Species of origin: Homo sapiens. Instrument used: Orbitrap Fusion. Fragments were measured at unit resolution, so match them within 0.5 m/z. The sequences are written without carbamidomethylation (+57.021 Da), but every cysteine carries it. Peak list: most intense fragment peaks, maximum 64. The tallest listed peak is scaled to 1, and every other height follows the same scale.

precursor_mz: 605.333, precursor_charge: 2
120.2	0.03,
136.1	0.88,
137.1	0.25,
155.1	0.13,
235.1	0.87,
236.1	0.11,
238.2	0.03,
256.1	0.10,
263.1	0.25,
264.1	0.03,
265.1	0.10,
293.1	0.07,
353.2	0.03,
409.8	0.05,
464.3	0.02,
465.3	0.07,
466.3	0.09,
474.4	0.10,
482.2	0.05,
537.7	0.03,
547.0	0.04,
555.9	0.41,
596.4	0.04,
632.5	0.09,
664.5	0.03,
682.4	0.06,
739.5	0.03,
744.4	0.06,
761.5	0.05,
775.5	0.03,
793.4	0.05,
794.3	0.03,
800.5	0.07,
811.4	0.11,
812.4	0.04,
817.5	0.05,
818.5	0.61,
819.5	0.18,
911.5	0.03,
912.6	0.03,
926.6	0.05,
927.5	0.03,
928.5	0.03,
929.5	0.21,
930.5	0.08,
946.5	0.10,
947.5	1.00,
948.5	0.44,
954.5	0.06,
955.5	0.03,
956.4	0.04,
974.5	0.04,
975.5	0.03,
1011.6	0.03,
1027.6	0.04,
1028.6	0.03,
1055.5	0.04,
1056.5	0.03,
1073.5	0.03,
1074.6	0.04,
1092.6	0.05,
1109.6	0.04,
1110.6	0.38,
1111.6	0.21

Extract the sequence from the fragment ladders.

The precursor m/z of 605.333 at charge 2+ translates to a neutral mass of 1208.651 Da.

y ions, from the C-terminus, starting at water plus a proton (19.018):
y(n) 155.1: +136.1 = an open gap
y(n) 256.1: +101.0 = T
y(n) 466.3: +210.2 = perhaps L/I + P (order unknown)
y(n) 632.5: +166.2 = an open gap
y(n) 761.5: +129.0 = E
y(n) 818.5: +57.0 = G
y(n) 947.5: +129.0 = E
y(n) 1110.6: +163.1 = Y
Step from the last y ion to MH+: 99.1 = V

Reading from the N-terminal end, the b series starts at a proton (1.007):
b2 263.1: +262.1 = perhaps D + F, or D + M(+15.99), or M + M, or V + Y (order unknown)
b(n) 954.5: +691.4 = an open gap
b(n) 1055.5: +101.0 = T
Going from the last b ion to the whole peptide (MH+ minus water): 136.1 = an open gap

Putting the steps together: VYEGE{166.2}{210.2}T{136.1}. This is not a full sequence.

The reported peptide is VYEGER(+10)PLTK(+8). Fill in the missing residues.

166.2 Da is R(+10), whose residues add up to 166.109.
210.2 Da is PL, whose residues add up to 210.137.
136.1 Da is K(+8), whose residues add up to 136.109.
The peptide's calculated mass is 1208.652 Da.

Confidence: 0.99
Peak labels: 136.1 is immonium Y | 155.1 is y1 | 235.1 is a2 | 238.2 is y2-H2O | 256.1 is y2 | 263.1 is b2 | 409.8 is y7 2+ | 466.3 is y4 | 474.4 is y8 2+ | 555.9 is y9 2+ | 596.4 is prec-H2O 2+ | 632.5 is y5 | 761.5 is y6 | 800.5 is y7-H2O | 818.5 is y7 | 819.5 is y7 13C | 929.5 is y8-H2O | 947.5 is y8 | 948.5 is y8 13C | 954.5 is b8 | 955.5 is b8 13C | 1055.5 is b9 | 1056.5 is b9 13C | 1092.6 is y9-H2O | 1110.6 is y9 | 1111.6 is y9 13C